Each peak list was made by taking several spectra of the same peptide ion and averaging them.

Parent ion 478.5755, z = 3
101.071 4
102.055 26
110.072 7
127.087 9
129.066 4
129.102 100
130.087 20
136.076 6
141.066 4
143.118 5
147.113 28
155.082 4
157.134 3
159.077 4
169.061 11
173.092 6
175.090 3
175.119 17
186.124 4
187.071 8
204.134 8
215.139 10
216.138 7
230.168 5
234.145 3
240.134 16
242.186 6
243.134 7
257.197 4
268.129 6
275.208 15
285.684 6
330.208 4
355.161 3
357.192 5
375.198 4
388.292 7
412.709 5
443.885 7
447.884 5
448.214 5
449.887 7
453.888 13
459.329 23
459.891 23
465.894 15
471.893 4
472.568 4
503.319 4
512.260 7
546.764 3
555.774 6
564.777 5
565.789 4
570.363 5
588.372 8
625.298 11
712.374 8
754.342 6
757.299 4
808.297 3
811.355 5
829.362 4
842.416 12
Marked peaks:
mz,ion
102.055,a_1
129.102,y_1-H2O
130.087,y_1-NH3
147.113,y_1
159.077,a_2
169.061,b_2-H2O
187.071,b_2
230.168,y_4^2+
257.197,y_2-H2O
268.129,b_3-H2O
275.208,y_2
285.684,y_5-H2O^2+
330.208,y_6^2+
355.161,b_4-H2O
388.292,y_3
459.329,y_4
472.568,parent-H2O^3+
565.789,y_10-H2O^2+
570.363,y_5-H2O
588.372,y_5
757.299,b_7-H2O
Ranking:
* EGVSK(co2)DDAEALKK [near certain, 99%]
Chemical formula: C59H100N16O25; Calculated monoisotopic mass: 1432.7046 Da; Bond coverage: 7 of 12; Protein match: Large ribosomal subunit protein bL12 (rplL, P0A7K2); Location: 97-109

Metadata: The material is from Escherichia coli. Peptides were fragmented with HCD.